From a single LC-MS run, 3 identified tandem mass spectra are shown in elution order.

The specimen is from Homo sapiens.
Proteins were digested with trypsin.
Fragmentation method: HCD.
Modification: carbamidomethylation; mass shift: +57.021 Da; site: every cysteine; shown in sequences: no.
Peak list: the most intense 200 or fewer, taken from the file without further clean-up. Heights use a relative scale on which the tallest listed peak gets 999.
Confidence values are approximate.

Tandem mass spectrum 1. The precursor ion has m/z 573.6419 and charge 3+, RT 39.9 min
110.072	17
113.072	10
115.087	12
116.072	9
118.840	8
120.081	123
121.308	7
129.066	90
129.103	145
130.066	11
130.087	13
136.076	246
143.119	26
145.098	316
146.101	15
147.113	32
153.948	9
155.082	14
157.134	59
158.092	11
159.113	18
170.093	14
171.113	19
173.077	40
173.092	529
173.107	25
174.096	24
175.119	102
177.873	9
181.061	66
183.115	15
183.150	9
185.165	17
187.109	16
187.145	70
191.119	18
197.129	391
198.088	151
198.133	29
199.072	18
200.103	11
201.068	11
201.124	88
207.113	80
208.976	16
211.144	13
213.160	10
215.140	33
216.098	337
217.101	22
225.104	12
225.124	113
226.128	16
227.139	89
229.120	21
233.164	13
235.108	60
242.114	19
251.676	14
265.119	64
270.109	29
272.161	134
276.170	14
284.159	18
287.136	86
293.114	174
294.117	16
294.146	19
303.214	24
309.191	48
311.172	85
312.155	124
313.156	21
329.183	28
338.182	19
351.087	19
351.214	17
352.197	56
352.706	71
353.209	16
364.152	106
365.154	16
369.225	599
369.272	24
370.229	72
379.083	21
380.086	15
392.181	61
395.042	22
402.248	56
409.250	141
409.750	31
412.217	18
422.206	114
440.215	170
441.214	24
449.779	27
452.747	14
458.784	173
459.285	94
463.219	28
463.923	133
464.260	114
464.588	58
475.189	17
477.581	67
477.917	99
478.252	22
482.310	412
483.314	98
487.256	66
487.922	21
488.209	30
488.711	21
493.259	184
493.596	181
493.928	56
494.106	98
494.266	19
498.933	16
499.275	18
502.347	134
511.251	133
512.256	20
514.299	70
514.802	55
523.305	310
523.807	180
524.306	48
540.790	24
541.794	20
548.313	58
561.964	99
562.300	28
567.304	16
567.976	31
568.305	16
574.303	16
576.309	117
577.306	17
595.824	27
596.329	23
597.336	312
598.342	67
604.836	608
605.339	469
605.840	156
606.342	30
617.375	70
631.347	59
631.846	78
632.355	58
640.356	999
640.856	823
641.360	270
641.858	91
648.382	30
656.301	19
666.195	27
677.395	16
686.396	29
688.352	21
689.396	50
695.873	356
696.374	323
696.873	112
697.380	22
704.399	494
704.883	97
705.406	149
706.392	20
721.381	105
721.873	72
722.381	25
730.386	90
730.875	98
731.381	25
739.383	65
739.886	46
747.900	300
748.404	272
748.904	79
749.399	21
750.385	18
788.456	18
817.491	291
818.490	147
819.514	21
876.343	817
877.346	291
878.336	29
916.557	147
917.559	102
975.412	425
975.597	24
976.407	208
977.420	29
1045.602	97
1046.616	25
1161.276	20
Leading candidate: (-17.03)-QISQAYEVLSDAKKR
Confidence: near certain, 99%
Also possible: none
Fragment annotation: 136.08: Imm-Y, 158.09: y1-17, 175.12: y1, 183.12: int(IS-18), 185.17: int(VL-28), 197.13: a2, 198.09: int(SQ-18), 198.13: a2 M+1, 200.10: int(QA), 201.12: int(IS), 207.11: b2-18, 213.16: int(VL), 216.10: int(SQ), 217.10: int(SQ) M+1, 225.12: b2, 226.13: b2 M+1, 229.12: int(EV), 235.11: int(AY), 251.68: y4^2, 265.12: int(YE-28), 284.16: a3, 287.14: int(SQA), 293.11: int(YE), 294.12: int(YE) M+1, 294.15: b3-18, 303.21: y2, 309.19: y5^2, 311.17: int(ISQ-18), 312.16: b3, 313.16: b3 M+1, 329.18: int(ISQ), 352.71: y6^2, 353.21: y6^2 M+1, 364.15: int(AYE), 365.15: int(AYE) M+1, 392.18: int(YEV), 409.25: y7^2, 409.75: y7^2 M+1, 412.22: a4, 422.21: b4-18, 440.22: b4, 441.21: b4 M+1, 449.78: y8-18^2, 458.78: y8^2, 459.29: y8^2 M+1, 463.22: int(AYEV), 498.93: y13^3, 502.35: y4, 511.25: b5, 512.26: b5 M+1, 514.30: y9-18^2, 514.80: y9-18^2 M+1, 523.31: y9^2, 523.81: y9^2 M+1, 524.31: y9^2 M+2, 604.84: y10^2, 605.34: y10^2 M+1, 605.84: y10^2 M+2, 606.34: y10^2 M+3, 617.38: y5, 631.35: y11-18^2, 631.85: y11-17^2, 640.36: y11^2, 640.86: y11^2 M+1, 641.36: y11^2 M+2, 641.86: y11^2 M+3, 656.30: b6-18, 686.40: y6-18, 695.87: y12-17^2, 696.37: y12-17^2 M+1, 696.87: y12-17^2 M+2, 697.38: y12-17^2 M+3, 704.40: y6, 705.41: y6 M+1, 739.38: y13-17^2, 739.89: y13-17^2 M+1, 747.90: y13^2, 748.40: y13^2 M+1, 748.90: y13^2 M+2, 749.40: y13^2 M+3, 817.49: y7, 818.49: y7 M+1, 916.56: y8, 917.56: y8 M+1, 1045.60: y9

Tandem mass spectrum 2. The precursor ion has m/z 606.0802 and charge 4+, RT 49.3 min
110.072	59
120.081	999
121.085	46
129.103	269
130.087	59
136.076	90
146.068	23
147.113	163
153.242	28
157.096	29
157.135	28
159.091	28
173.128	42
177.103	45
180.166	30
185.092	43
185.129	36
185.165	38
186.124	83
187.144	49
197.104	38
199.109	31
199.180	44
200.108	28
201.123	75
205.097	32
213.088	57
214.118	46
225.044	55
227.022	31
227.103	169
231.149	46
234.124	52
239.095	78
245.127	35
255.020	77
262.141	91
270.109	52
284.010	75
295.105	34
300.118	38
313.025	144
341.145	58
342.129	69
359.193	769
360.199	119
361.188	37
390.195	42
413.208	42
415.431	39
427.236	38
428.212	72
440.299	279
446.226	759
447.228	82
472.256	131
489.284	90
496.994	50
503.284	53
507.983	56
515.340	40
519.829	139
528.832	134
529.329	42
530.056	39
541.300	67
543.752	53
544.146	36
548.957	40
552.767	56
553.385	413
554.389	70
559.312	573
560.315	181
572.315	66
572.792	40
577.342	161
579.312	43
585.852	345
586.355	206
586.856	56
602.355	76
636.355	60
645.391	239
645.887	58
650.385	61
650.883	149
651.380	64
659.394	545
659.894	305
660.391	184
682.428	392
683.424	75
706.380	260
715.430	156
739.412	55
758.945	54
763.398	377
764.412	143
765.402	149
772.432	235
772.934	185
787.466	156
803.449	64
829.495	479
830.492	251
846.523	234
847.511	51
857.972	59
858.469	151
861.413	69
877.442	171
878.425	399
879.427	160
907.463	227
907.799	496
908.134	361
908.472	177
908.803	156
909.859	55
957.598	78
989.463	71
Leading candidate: GRLIIEFKVNFPEN(+0.98)GFLSPDK
Confidence: very likely, 90%
Also possible: GRLIIEFKVNFPENGFLSPDK selected as M+1 [long shot, 10%]
A deamidated peptide is hard to tell from a heavier isotope of the unmodified one.
Fragment annotation, taking the likeliest candidate: 120.08: Imm-F, 121.09: Imm-F M+1, 129.10: y1-18, 130.09: y1-17, 147.11: y1, 157.10: int(SP-28), 173.13: int(LS-28), 177.10: int(GF-28), 185.09: int(SP), 186.12: int(VN-28), 197.10: b2-17, 199.11: int(PE-28), 201.12: int(LS), 205.10: int(GF), 213.09: int(PD), 214.12: int(VN), 227.10: int(PE), 245.13: int(FP), 262.14: y2, 300.12: int(SPD), 342.13: int(PEN(+0.98)), 359.19: y3, 360.20: y3 M+1, 361.19: int(VNF), 413.21: int(LSPD), 428.21: y4-18, 440.30: b4, 446.23: y4, 447.23: y4 M+1, 489.28: int(FKVN), 519.83: b9-18^2, 528.83: b9^2, 529.33: b9^2 M+1, 541.30: y5-18, 543.75: y10-18^2, 552.77: y10^2, 553.39: b5, 554.39: b5 M+1, 559.31: y5, 560.32: y5 M+1, 577.34: b10-17^2, 585.85: b10^2, 586.36: b10^2 M+1, 586.86: b10^2 M+2, 650.39: b11-18^2, 650.88: b11-17^2, 651.38: b11-17^2 M+1, 659.39: b11^2, 659.89: b11^2 M+1, 660.39: b11^2 M+2, 682.43: b6, 706.38: y6, 763.40: y7, 772.43: b13^2, 772.93: b13^2 M+1, 829.50: b7, 830.49: b7 M+1, 858.47: b15^2, 861.41: y8-17, 878.43: y8, 879.43: y8 M+1, 957.60: b8, 989.46: y9-18

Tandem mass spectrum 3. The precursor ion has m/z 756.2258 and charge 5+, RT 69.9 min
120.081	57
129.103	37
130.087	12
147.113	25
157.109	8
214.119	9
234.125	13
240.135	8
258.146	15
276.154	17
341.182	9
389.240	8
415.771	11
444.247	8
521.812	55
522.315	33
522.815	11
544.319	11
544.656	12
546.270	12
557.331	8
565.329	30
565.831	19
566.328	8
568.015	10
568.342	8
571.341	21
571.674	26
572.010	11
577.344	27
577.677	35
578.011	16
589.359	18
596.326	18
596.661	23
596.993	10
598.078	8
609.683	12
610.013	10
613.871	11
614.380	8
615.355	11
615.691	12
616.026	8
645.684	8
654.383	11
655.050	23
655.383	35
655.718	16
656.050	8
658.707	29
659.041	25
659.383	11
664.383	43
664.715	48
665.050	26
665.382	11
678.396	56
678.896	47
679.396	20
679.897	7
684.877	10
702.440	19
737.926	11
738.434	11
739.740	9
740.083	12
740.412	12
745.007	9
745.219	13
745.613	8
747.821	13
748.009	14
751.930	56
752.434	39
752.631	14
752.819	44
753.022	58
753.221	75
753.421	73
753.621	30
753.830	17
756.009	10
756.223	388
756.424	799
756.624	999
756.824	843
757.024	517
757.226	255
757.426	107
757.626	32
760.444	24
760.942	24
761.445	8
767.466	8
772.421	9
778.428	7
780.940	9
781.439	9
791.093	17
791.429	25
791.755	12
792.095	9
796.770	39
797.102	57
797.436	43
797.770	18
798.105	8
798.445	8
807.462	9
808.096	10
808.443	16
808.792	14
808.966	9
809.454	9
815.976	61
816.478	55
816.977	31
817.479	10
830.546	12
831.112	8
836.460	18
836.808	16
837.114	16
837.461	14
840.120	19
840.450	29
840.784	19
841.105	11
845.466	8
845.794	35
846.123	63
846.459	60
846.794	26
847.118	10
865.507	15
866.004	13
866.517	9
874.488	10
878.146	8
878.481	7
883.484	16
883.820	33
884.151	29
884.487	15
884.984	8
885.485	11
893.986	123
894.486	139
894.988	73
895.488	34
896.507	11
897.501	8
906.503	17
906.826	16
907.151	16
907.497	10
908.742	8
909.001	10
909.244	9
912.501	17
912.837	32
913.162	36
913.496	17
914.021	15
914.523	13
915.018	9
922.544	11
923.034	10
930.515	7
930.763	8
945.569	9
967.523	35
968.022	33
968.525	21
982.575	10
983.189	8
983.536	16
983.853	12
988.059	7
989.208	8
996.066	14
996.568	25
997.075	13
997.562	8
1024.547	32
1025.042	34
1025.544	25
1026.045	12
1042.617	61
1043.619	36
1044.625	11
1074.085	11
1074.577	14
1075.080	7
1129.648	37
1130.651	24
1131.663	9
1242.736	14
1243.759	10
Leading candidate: RPYEKGRLIIEFKVNFPENGFLSPDKLSLLEK
Confidence: near certain, 99%
Also possible: none
Fragment annotation: 120.08: Imm-F, 129.10: y1-18, 130.09: y1-17, 147.11: y1, 214.12: int(VN), 258.15: y2-18, 276.15: y2, 341.18: int(PDK), 389.24: y3, 415.77: y7^2, 444.25: b7^2, 521.81: y9^2, 522.32: y9^2 M+1, 522.82: y9^2 M+2, 544.32: b13^3, 544.66: b13^3 M+1, 546.27: b4, 557.33: b9^2, 565.33: y10^2, 565.83: y10^2 M+1, 566.33: y10^2 M+2, 571.34: y5-18, 577.34: b14^3, 577.68: b14^3 M+1, 578.01: b14^3 M+2, 589.36: y5, 596.33: y16^3, 596.66: y16^3 M+1, 596.99: y16^3 M+2, 613.87: b10^2, 615.36: b15^3, 615.69: b15^3 M+1, 616.03: b15^3 M+2, 654.38: int(PDKLSL), 664.38: b16^3, 664.72: b16^3 M+1, 665.05: b16^3 M+2, 665.38: b16^3 M+3, 678.40: b11^2, 678.90: b11^2 M+1, 679.40: b11^2 M+2, 679.90: b11^2 M+3, 702.44: y6, 739.74: b18^3, 751.93: b12^2, 752.43: b12^2 M+1, 752.63: p-18^5, 752.82: p-17^5, 753.02: p-17^5 M+1, 753.22: p-17^5 M+2, 753.42: p-17^5 M+3, 756.22: p^5, 756.42: p^5 M+1, 756.62: p^5 M+2, 756.82: p^5 M+3, 772.42: y14-17^2, 780.94: y14^2, 781.44: y14^2 M+1, 796.77: b20^3, 797.10: b20^3 M+1, 797.44: b20^3 M+2, 797.77: b20^3 M+3, 807.46: b13-17^2, 808.10: y21^3, 815.98: b13^2, 816.48: b13^2 M+1, 816.98: b13^2 M+2, 817.48: b13^2 M+3, 830.55: y7, 836.46: y15-18^2, 845.47: y15^2, 845.79: b21^3, 846.12: b21^3 M+1, 846.46: b21^3 M+2, 846.79: b21^3 M+3, 865.51: b14^2, 866.00: b14^2 M+1, 883.48: b22^3, 883.82: b22^3 M+1, 884.15: b22^3 M+2, 884.49: b22^3 M+3, 893.99: y16^2, 894.49: y16^2 M+1, 894.99: y16^2 M+2, 895.49: y16^2 M+3, 912.50: b23^3, 912.84: b23^3 M+1, 914.02: b15-17^2, 914.52: b15-17^2 M+1, 915.02: b15-17^2 M+2, 922.54: b15^2, 945.57: y8, 967.52: y17^2, 968.02: y17^2 M+1, 968.53: y17^2 M+2, 982.58: b8-18, 983.19: b25^3, 983.54: b8-17, 996.07: b16^2, 996.57: b16^2 M+1, 997.08: b16^2 M+2, 1024.55: y18^2, 1025.04: y18^2 M+1, 1025.54: y18^2 M+2, 1026.05: y18^2 M+3, 1042.62: y9, 1043.62: y9 M+1, 1044.63: y9 M+2, 1074.09: y19^2, 1129.65: y10, 1130.65: y10 M+1, 1131.66: y10 M+2, 1242.74: y11